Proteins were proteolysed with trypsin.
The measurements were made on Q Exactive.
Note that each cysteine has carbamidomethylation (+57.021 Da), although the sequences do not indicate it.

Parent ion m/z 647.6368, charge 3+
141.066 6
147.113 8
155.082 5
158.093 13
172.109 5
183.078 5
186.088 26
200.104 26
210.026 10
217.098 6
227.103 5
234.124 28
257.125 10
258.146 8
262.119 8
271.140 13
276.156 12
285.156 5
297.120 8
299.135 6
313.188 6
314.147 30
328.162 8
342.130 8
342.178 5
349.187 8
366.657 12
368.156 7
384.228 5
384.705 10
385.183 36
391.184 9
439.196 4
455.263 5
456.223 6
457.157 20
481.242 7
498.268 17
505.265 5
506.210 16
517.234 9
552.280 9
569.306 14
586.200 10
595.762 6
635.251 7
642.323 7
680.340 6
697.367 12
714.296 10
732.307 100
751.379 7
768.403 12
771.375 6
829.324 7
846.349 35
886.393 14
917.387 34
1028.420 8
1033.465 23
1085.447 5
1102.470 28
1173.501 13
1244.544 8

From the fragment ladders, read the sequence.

The precursor m/z of 647.6368 at charge 3+ translates to a neutral mass of 1939.889 Da.

Starting from water plus a proton (19.018), the y series reads from the C-terminus:
y1 147.113: +128.095 = K
y2 276.156: +129.043 = E
y3 391.184: +115.028 = D
y4 506.210: +115.026 = D
y5 635.251: +129.041 = E
y6 732.307: +97.056 = P
y7 846.349: +114.042 = N
y8 917.387: +71.038 = A
y10 1102.470: +185.083 = possibly A + N, or G + Q (order not shown)
y11 1173.501: +71.031 = A
y12 1244.544: +71.043 = A
The gap from the last y ion to the whole peptide (MH+) is 696.35, which corresponds to a stretch that the mass alone does not identify

b series, read from the N-terminus, starting from a proton (1.007):
b2 186.088: +185.081 = possibly A + N, or G + Q (order not shown)
b3 314.147: +128.059 = Q
b4 385.183: +71.036 = A
b5 498.268: +113.085 = L/I
b6 569.306: +71.038 = A
b7 697.367: +128.061 = Q
b8 768.403: +71.036 = A

So far the sequence reads [gap 185.081]QALAQAA[gap 185.083]ANPEDDEK, with masses in place of the unread parts. L = Leu or Ile.

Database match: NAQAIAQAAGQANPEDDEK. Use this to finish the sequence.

NA weighs 185.080, for the gap of 185.081.
GQ weighs 185.080, for the gap of 185.083.
Calculated mass 1939.887 Da; observed 1939.889 Da.

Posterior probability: 99%
Fragment matches:
y1 +K: 147.11
y2 +E: 276.16
y3 +D: 391.18
y4 +D: 506.21
y5 +E: 635.25
y6 +P: 732.31
y6^2: 366.66
y7 +N: 846.35
y8 +A: 917.39
y10 +GQ: 1102.47
y11 +A: 1173.50
y12 +A: 1244.54
b2 +NA: 186.09
b3 +Q: 314.15
b4 +A: 385.18
b5 +I: 498.27
b6 +A: 569.31
b7 +Q: 697.37
b8 +A: 768.40
y2-18: 258.15
y6-18: 714.30
y7-17: 829.32
y9-17: 1028.42
y10-17: 1085.45
b3-17: 297.12
b4-17: 368.16
b5-17: 481.24
b6-17: 552.28
b7-17: 680.34
b8-17: 751.38
a2: 158.09
internal AQ-28: 172.11
internal AQ: 200.10
internal PE: 227.10
internal AGQ: 257.13
internal AQA: 271.14
internal QAI: 313.19
internal QAAG: 328.16
internal PED: 342.13
internal AQAA: 342.18
internal AQAI: 384.23
internal PEDD: 457.16
internal PEDDE: 586.20